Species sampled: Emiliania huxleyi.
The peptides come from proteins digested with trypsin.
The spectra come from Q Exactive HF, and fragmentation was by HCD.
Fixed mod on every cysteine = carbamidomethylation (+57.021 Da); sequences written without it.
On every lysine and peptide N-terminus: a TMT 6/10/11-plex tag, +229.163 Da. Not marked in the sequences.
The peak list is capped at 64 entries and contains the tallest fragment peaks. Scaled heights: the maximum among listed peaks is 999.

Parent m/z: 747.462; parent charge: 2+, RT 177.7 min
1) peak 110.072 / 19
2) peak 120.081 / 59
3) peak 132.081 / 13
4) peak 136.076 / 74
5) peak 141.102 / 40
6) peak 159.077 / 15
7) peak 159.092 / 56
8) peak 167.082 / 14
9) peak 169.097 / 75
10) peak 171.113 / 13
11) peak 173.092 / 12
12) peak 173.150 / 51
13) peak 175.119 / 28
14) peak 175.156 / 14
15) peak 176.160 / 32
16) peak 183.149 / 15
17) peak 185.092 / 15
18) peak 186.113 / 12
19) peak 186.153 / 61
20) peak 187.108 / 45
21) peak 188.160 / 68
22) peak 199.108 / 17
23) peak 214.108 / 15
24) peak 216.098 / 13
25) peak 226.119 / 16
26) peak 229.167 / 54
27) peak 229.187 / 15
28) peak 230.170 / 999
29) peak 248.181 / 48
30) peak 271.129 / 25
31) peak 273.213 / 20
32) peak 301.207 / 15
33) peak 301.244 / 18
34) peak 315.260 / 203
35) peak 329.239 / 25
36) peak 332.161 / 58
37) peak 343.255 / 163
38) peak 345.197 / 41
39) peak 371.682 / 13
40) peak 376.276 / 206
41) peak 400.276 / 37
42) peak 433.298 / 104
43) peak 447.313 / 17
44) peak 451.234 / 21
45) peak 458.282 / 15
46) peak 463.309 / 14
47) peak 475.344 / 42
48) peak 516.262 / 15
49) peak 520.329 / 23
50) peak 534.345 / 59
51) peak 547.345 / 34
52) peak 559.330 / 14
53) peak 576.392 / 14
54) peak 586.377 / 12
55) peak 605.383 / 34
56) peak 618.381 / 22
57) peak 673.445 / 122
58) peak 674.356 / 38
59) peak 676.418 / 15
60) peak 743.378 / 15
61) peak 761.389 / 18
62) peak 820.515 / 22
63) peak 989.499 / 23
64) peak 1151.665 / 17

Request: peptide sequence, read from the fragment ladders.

The neutral mass calculated from the precursor m/z 747.462 and charge 2+ is 1492.909 Da.

Reading from the C-terminal end, the y series starts at water plus a proton (19.018):
y1 376.276: +357.258 = K(+229.16)
y2 475.344: +99.068 = V
y3 576.392: +101.048 = T
y4 673.445: +97.053 = P
y5 820.515: +147.070 = F
y? 1151.665: +331.150 = a stretch that the mass alone does not identify
The last y ion falls 342.25 short of MH+, which corresponds to L/I with the terminal +229.16

The steps fix L{331.150}FPTVK, where a mass stands for residues that they leave open. Any L could be I.

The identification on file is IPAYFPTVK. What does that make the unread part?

Gap 331.150 -> PAY (331.153)
The whole peptide comes to 1492.906 Da, against 1492.909 measured.

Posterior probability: 99%
Peak identities: 120.081: imm F | 136.076: imm Y | 230.170: cleaved tag | 315.260: a1 | 332.161: int. PAY | 343.255: b1 | 376.276: y1 | 475.344: y2 | 576.392: y3 | 673.445: y4 | 820.515: y5 | 1151.665: y8